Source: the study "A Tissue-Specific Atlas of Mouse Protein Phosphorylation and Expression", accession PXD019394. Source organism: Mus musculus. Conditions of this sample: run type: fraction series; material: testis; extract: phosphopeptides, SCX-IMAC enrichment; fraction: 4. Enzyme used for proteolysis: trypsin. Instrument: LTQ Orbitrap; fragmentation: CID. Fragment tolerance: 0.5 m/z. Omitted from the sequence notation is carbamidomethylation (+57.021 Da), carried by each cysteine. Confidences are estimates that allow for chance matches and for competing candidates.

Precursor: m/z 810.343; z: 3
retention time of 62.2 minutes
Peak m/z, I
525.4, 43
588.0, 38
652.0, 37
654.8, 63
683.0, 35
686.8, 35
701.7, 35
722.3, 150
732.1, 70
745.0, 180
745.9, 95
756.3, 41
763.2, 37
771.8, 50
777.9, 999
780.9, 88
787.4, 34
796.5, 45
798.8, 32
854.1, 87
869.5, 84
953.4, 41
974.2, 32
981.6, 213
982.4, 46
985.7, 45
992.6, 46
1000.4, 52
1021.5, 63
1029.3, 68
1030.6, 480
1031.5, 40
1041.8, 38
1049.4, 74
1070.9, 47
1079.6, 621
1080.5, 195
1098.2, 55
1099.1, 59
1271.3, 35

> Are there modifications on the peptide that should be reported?
Yes, namely phosphorylation on S8 and phosphorylation on S9.

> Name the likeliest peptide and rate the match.
TGIPRAPS(ph)S(ph)DEECFFDLLSK - 90%

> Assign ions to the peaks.
- 525.4: b5
- 652.0: b12-H3PO4++
- 701.7: y11++
- 722.3: y6
- 777.9: prec-H3PO4+++
- 780.9: b13++
- 854.1: b14++
- 869.5: y7
- 1029.3: y8
- 1030.6: y16++ or y17-H3PO4++
- 1041.8: b17++
- 1049.4: b18-H3PO4++
- 1079.6: y17++
- 1271.3: b11

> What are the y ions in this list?
y6, y7, y8, y11 and y17.

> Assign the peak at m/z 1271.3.
At m/z 1271.3 the ion is b11, which denotes the first 11 residues (TGIPRAPSSDE), charge 1+.

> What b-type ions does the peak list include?
b5, b11, b13, b14 and b17.

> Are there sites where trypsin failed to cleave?
missed=1; after R5.